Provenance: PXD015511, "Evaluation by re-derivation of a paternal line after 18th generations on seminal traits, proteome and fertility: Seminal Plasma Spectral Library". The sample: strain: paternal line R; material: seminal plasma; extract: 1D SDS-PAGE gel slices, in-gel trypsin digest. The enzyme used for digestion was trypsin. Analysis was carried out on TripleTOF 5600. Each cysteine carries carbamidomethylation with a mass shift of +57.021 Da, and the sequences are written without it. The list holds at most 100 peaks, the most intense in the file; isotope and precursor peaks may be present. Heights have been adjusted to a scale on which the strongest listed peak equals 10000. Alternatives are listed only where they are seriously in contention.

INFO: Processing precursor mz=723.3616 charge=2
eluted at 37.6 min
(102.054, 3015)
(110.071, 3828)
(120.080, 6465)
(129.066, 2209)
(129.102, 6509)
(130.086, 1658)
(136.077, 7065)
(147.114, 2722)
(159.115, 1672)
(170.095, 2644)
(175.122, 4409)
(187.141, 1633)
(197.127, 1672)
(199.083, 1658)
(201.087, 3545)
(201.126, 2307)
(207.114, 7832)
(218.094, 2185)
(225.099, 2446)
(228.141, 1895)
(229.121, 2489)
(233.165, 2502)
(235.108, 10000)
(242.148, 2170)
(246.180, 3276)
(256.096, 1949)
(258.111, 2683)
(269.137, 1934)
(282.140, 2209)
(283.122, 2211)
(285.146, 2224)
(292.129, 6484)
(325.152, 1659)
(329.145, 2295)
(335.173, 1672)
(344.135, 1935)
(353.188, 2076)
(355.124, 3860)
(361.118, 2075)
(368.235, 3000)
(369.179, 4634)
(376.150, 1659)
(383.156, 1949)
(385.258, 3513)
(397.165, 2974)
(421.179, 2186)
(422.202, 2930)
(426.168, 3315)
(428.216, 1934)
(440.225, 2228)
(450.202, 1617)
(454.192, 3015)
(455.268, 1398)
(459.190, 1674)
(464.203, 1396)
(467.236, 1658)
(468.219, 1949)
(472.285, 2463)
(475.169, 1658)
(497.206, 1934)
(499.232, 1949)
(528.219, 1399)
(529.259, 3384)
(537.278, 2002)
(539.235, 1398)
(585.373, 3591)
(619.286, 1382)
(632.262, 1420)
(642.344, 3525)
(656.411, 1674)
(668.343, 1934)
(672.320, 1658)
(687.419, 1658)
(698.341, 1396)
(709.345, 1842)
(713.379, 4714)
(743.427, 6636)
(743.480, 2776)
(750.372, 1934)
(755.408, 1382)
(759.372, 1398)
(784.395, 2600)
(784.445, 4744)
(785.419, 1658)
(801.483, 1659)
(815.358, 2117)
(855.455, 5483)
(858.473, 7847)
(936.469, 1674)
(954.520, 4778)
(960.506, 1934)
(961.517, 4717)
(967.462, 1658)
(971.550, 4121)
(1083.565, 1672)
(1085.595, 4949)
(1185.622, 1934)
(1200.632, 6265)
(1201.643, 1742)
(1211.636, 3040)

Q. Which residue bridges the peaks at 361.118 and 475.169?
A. With a residue mass of 114.043, asparagine (N) matches the gap of 114.051.

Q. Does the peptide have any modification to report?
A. No, nothing to report.

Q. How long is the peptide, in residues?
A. Peptide length = 13 residues.

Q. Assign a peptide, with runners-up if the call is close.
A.
1) NMDNLDSALSPLR, probability 0.90

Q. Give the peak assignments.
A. 858.473 = y8 | 743.427 = y7 | 1200.632 = y11 | 1085.595 = y10 | 954.520 = y9-NH3 | 175.122 = y1 | 971.550 = y9 | 585.373 = y5 | 385.258 = y3 | 368.235 = y3-NH3 | 472.285 = y4 | 218.094 = a2 | 361.118 = b3 | 1201.643 = y11 iso1 | 656.411 = y6 | 475.169 = b4 | 455.268 = y4-NH3

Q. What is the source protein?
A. Hemoglobin subunit zeta (HBZ, A0A5F9DR87), residues 131 to 143 (shared; other genes: 1).